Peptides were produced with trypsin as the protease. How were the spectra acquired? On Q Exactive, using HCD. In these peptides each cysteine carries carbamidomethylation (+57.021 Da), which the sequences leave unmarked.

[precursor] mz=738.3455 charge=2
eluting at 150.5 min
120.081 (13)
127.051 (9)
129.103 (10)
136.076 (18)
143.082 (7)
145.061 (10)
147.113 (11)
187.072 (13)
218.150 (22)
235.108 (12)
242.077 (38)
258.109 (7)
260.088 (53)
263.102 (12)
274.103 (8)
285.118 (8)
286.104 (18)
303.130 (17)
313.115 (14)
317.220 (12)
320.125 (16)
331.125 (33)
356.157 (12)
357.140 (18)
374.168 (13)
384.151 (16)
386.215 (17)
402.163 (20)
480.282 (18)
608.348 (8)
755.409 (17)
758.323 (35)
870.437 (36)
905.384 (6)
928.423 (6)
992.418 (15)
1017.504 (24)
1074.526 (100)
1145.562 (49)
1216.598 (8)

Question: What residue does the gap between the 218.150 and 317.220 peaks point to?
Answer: The gap equals 99.070 and corresponds to valine (V), which has a residue mass of 99.068.

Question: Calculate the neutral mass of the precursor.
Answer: A neutral mass of 1474.676 Da follows from (m/z − 1.00728) × 2.

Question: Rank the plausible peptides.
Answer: GSDAAGFDFQYVAK
Confidence: 99%

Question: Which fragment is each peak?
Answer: 120.081 (F immonium), 127.051 (b2-H2O), 129.103 (y1-H2O), 136.076 (Y immonium), 143.082 (int AA), 145.061 (b2), 147.113 (y1), 187.072 (int DA), 218.150 (y2), 235.108 (int FD-CO), 242.077 (b3-H2O), 258.109 (int DAA), 260.088 (b3), 263.102 (int FD), 274.103 (int SDA), 303.130 (a4), 313.115 (b4-H2O), 317.220 (y3), 320.125 (int GFD), 331.125 (b4), 374.168 (a5), 384.151 (b5-H2O), 402.163 (b5), 480.282 (y4), 755.409 (y6), 870.437 (y7), 1017.504 (y8), 1074.526 (y9), 1145.562 (y10), 1216.598 (y11)

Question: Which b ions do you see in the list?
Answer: b2, b3, b4 and b5.

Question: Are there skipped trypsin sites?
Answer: None.

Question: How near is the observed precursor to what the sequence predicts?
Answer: Since the calculated m/z is 738.3437, the error works out to +2.4 ppm.

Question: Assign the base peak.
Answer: The peak at m/z 1074.526 is assigned to y9, which represents the last 9 residues (GFDFQYVAK), charge 1+.